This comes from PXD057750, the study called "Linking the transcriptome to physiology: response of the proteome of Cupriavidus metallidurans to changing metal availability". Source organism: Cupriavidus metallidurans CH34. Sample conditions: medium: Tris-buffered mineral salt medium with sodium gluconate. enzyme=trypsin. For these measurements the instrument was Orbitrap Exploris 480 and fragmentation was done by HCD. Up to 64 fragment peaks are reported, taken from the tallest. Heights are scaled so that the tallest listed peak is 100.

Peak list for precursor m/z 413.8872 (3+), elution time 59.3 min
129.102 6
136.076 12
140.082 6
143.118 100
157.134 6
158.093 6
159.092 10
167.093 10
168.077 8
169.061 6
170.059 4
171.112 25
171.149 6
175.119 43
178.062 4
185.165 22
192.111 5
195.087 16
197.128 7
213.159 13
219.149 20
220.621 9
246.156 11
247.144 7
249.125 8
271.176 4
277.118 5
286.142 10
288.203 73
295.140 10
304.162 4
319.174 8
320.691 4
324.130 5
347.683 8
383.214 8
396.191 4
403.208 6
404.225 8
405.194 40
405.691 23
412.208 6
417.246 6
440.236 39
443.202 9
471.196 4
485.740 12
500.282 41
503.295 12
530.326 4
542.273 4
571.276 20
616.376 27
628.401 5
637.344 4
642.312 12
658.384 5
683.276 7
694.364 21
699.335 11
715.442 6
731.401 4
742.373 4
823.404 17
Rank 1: GIVFEGHPDLR (0.99)
Monoisotopic mass: 1238.6408 Da
Mass error: -0.8 ppm
Intensity explained: 56%
Backbone bonds with an ion: 8 of 10
Protein: NADH-quinone oxidoreductase subunit C (nuoC, Q1LPW1)
Position in protein: 128-138
Specificity: one end was not made by the enzyme
Order not fixed by the main ion series: G1-I2, P8-D9
Fragment matches: 143.118: a(2), 158.093: y(1)-17, 167.093: internal-GH-28, 171.112: b(2), 175.119: y(1), 185.165: internal-IV-28, 195.087: internal-GH, 213.159: internal-IV, 219.149: internal-VF-28, 247.144: internal-VF, 249.125: internal-FE-28, 271.176: y(2)-17, 277.118: internal-FE, 288.203: y(2), 319.174: y(5)^2, 324.130: internal-EGH, 347.683: y(6)^2, 412.208: y(7)^2, 417.246: b(4), 471.196: internal-FEGH, 485.740: y(8)^2, 500.282: y(4), 637.344: y(5), 694.364: y(6), 823.404: y(7)